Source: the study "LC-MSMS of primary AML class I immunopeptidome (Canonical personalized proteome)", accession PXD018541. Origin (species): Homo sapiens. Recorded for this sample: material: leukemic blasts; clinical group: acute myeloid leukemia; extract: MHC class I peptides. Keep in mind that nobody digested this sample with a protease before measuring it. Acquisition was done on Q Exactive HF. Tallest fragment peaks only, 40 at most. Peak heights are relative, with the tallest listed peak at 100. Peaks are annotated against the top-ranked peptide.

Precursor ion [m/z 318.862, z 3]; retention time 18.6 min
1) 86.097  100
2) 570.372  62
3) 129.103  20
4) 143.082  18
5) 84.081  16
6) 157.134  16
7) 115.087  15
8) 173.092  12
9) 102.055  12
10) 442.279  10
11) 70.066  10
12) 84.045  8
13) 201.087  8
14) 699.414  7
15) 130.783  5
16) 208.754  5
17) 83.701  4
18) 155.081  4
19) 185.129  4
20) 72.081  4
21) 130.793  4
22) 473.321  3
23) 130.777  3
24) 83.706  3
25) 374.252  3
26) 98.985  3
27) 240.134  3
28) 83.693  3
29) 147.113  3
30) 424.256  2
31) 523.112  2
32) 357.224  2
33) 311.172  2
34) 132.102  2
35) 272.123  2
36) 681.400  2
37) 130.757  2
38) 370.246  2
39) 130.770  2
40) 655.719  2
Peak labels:
70.066,immonium P
72.081,immonium V
84.045,immonium E-H2O
84.081,immonium K-NH3
86.097,immonium L/I
102.055,immonium E
115.087,internal-AA-CO
129.103,y1-H2O+
143.082,internal-AA
147.113,y1+
157.134,a2+
173.092,internal-AE-CO
185.129,b2+
201.087,internal-AE
272.123,internal-AAE
357.224,y3-NH3+
374.252,y3+
473.321,y4+
570.372,y5+
681.400,y6-H2O+
699.414,y6+
Top hit: LAAEPVRAK
Conf.: 0.99
Calculated monoisotopic mass: 953.5658 Da | Matched intensity: 83% | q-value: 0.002 | From protein: UBX domain-containing protein 6 (UBXN6, Q9BZV1) | Protein positions: 261-269 | Residues the ladder does not order: L1-A2, R7-A8